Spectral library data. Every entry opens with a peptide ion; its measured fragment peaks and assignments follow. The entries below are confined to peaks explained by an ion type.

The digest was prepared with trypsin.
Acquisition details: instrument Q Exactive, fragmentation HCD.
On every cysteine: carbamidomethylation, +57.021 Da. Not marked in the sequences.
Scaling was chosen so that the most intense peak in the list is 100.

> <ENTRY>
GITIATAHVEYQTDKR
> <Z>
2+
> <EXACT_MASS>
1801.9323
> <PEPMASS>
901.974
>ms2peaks
143.1189 (17) = a2
171.1134 (14) = b2
175.1193 (41) = y1
187.1439 (13) = internal IT-CO
215.1394 (10) = internal IT
254.1503 (25) = b3-H2O
272.1598 (55) = b3
303.2141 (100) = y2
367.2333 (19) = b4-H2O
497.2637 (9) = b10++
709.8570 (11) = y12++
810.4061 (13) = y6
864.4881 (14) = b9
939.4526 (38) = y7
1038.5228 (42) = y8
1175.5824 (39) = y9
1246.6241 (28) = y10
1347.6600 (24) = y11
1418.7034 (28) = y12
END
ID confidence: 0.99

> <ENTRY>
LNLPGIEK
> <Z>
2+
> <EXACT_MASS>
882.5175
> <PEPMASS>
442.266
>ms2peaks
129.1026 (49) = y1-H2O
130.0864 (20) = y1-NH3
147.1130 (25) = y1
200.1395 (25) = a2
211.1079 (32) = b2-NH3
228.1345 (87) = b2
258.1449 (27) = y2-H2O
268.1660 (33) = internal LPG
276.1551 (22) = y2
389.2399 (8) = y3
397.2085 (32) = internal PGIE
446.2620 (20) = y4
525.3068 (10) = y5-H2O
543.3141 (100) = y5
656.3987 (21) = y6
753.4139 (11) = y7-NH3
770.4409 (13) = y7
END
ID confidence: 0.99

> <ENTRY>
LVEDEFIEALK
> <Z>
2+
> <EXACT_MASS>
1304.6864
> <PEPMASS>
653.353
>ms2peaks
120.0810 (44) = immonium F
129.1026 (37) = y1-H2O
130.0864 (14) = y1-NH3
147.1127 (23) = y1
185.1650 (100) = a2
201.1234 (17) = internal VE-CO
213.1604 (23) = b2
215.1399 (8) = internal IE-CO
225.1236 (5) = internal IE-H2O
227.0669 (5) = internal ED-H2O
229.1187 (6) = internal VE
243.1337 (10) = internal IE
245.0764 (10) = internal ED
249.1241 (7) = internal EF-CO
260.1977 (5) = y2
261.1594 (6) = internal FI
277.1184 (9) = internal EF
314.1738 (8) = internal IEA
331.2341 (19) = y3
356.1076 (8) = internal EDE-H2O
374.1200 (10) = internal EDE
392.1477 (7) = internal DEF
442.2655 (5) = y4-H2O
460.2777 (17) = y4
521.1879 (5) = internal EDEF
573.3613 (10) = y5
720.4328 (10) = y6
849.4797 (6) = y7
964.4986 (17) = y8
1093.5413 (34) = y9
END
ID confidence: 0.99

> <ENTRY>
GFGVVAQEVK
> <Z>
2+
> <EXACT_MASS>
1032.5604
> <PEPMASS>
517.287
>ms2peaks
120.0811 (100) = immonium F
129.1025 (90) = y1-H2O
130.0867 (34) = y1-NH3
147.1130 (27) = y1
177.1025 (74) = a2
205.0979 (25) = b2
246.1813 (11) = y2
262.1191 (27) = b3
299.1716 (10) = internal VAQ
329.1454 (11) = internal AQE
333.1911 (9) = a4
357.2156 (7) = y3-H2O
361.1855 (6) = b4
375.2237 (8) = y3
428.2142 (13) = internal VAQE
485.2769 (6) = y4-H2O
503.2842 (7) = y4
574.3214 (26) = y5
673.3889 (30) = y6
829.4793 (19) = y8
END
ID confidence: 0.99